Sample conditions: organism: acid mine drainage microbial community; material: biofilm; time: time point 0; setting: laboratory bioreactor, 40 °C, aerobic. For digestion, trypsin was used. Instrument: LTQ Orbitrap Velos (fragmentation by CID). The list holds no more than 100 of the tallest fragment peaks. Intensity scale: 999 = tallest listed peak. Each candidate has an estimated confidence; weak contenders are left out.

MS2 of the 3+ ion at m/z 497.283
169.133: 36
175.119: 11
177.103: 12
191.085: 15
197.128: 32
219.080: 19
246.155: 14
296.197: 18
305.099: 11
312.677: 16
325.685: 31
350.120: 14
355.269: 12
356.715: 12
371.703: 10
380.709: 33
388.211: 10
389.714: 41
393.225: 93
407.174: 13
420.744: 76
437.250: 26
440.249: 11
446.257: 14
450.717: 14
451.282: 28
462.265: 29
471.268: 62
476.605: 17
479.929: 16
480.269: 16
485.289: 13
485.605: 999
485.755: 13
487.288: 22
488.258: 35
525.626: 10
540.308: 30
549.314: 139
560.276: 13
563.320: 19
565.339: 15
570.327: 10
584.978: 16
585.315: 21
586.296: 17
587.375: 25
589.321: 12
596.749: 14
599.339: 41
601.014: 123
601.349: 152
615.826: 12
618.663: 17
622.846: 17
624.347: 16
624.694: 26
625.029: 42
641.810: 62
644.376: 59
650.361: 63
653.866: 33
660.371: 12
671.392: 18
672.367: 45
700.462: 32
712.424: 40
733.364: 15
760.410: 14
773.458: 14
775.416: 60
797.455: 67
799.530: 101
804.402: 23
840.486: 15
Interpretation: KILDEIQTGVFAR, probability 0.99
Calculated mass: 1488.8300 Da; Explained intensity: 27%; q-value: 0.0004
Assigned peaks: y5 at 549.314 | y3 at 393.225 | b7^2 at 420.744 | y6 at 650.361 | b8^2 at 471.268 | y12-H2O^2 at 672.367 | y7^2 at 389.714 | b5 at 599.339 | b6 at 712.424 | b3-H2O^2 at 169.133 | y7-H2O^2 at 380.709 | y6^2 at 325.685 | b10-H2O^2 at 540.308 | b8-H2O^2 at 462.265 | y8-H2O^2 at 437.250 | b11^2 at 622.846 | b7 at 840.486 | y2 at 246.155 | y7-H2O at 760.410 | y8^2 at 446.257 | y11-H2O^2 at 615.826 | b3 at 355.269 | b6^2 at 356.715 | y1 at 175.119